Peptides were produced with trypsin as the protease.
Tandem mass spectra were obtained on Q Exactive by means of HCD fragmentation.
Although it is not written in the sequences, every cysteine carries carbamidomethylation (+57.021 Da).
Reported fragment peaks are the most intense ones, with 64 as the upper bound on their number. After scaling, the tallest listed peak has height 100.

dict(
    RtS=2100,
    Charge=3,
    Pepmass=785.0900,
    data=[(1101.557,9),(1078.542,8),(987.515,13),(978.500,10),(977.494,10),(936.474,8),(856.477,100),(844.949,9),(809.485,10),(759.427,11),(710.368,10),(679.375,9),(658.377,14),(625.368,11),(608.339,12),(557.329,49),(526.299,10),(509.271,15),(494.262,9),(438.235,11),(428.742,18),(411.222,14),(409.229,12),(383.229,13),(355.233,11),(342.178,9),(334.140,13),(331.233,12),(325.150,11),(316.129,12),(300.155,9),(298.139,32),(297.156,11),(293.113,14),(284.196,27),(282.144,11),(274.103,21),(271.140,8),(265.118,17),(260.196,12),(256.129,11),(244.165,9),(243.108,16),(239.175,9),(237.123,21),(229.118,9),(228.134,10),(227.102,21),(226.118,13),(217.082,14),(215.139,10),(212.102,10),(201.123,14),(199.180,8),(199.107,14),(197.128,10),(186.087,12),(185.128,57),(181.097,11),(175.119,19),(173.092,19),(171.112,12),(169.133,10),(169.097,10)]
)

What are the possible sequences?
ALVANGVIAVSEGANMPTTPEAIK (99%)

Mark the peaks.
m/z 171.112: int VA
m/z 181.097: int PT-H2O
m/z 185.128: b2
m/z 186.087: int AN
m/z 199.107: int PT
m/z 217.082: int SE
m/z 227.102: int PE
m/z 243.108: int ANG
m/z 260.196: y2
m/z 271.140: int NGV
m/z 274.103: int SEG
m/z 282.144: int PTT-H2O
m/z 284.196: b3
m/z 298.139: int PEA
m/z 300.155: int PTT
m/z 331.233: y3
m/z 342.178: int VANG
m/z 355.233: b4
m/z 411.222: int PEAI
m/z 428.742: y8^2+
m/z 494.262: y9^2+
m/z 509.271: b6-NH3
m/z 526.299: b6
m/z 557.329: y5
m/z 608.339: b7-NH3
m/z 625.368: b7
m/z 658.377: y6
m/z 759.427: y7
m/z 809.485: b9
m/z 856.477: y8
m/z 987.515: y9
m/z 1101.557: y10

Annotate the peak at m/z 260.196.
The m/z 260.196 peak is y2, meaning the last 2 residues (IK), charge 1+.

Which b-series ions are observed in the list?
b2, b3, b4, b6, b7 and b9.

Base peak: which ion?
m/z 856.477, ion y8, the last 8 residues (PTTPEAIK), charge 1+.

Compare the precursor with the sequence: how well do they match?
With a calculated m/z of 785.0859, the error comes to +5.2 ppm.